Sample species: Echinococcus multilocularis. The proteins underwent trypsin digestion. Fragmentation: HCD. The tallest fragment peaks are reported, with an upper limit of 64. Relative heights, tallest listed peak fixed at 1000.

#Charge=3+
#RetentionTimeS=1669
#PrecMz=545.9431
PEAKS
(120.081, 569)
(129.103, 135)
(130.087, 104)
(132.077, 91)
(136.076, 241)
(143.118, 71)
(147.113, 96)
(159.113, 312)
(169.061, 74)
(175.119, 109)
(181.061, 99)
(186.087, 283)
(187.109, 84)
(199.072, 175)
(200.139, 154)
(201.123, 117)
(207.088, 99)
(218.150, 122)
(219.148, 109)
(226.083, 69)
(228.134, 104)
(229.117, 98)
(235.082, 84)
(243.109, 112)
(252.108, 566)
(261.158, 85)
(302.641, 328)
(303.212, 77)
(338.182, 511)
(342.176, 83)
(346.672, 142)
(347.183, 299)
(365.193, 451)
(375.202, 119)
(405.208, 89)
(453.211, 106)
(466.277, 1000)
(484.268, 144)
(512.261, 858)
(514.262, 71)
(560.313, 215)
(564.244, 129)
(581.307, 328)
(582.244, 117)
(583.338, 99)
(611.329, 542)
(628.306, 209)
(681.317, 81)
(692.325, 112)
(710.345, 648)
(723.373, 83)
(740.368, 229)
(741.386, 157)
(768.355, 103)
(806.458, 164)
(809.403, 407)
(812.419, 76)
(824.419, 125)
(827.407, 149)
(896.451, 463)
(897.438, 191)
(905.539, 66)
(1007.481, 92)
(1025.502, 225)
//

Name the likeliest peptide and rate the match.
- HNLFVESVEDYRK (0.99)

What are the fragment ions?
466.277  y3
512.261  b4
710.345  y5
120.081  imm. F
252.108  b2
611.329  b5
896.451  y7
365.193  b3
809.403  y6
581.307  y4
159.113  int SV-CO
347.183  b3-H2O
136.076  imm. Y
740.368  b6
1025.502  y8
200.139  int NL-CO
827.407  b7
484.268  a4
346.672  y5-H2O 2+
129.103  y1-H2O
564.244  int EDYR
375.202  int NLF
201.123  int VE-CO
692.325  y5-H2O
130.087  y1-NH3
228.134  int NL
583.338  a5
229.117  int VE
147.113  y1
1007.481  y8-H2O
405.208  y6 2+
261.158  int LF
187.109  int SV
235.082  b2-NH3
303.212  y2

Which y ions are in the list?
y1, y2, y3, y4, y5, y6, y7 and y8.

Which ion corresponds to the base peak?
At m/z 466.277 the ion is y3, which denotes the last 3 residues (YRK), charge 1+.